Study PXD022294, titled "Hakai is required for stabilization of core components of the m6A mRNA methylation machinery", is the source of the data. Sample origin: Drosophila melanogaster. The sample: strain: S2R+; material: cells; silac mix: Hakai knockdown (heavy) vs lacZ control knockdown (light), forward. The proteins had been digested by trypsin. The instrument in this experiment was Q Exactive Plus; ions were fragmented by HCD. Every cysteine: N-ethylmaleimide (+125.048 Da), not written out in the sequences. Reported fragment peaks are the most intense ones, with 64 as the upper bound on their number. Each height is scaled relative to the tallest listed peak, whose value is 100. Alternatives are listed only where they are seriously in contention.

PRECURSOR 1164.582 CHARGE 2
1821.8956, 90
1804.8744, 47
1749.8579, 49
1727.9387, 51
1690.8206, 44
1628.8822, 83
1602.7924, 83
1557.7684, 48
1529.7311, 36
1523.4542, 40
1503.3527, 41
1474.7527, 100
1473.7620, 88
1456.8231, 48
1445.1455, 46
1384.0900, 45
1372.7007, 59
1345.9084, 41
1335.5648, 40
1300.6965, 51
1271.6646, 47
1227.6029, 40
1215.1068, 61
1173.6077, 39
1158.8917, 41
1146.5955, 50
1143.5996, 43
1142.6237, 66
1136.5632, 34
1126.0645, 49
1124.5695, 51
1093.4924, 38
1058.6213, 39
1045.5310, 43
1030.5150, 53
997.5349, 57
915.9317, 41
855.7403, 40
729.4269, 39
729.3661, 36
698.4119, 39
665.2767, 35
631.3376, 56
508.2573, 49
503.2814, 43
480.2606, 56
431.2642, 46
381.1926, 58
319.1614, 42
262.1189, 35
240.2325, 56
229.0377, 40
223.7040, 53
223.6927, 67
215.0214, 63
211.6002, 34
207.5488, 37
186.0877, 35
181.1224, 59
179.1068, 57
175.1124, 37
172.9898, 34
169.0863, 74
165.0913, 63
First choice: GFGFVAFETTEAAEAAVQALNGK, fairly high
Theoretical neutral mass: 2327.1434 Da
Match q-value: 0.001
Protein: Polyadenylate-binding protein (pAbp, P21187)
Position in protein: 224-246
Species: Drosophila melanogaster
Neutral mass: 2327.149 Da
Assigned peaks:
b_3: 262.1189
y_4: 431.2642
a_5: 480.2606
b_5: 508.2573
y_7: 729.4269
y_12: 1142.6237
y_13: 1271.6646
y_14: 1372.7007
y_15: 1473.7620
y_15 isotope: 1474.7527
y_16: 1602.7924
y_17: 1749.8579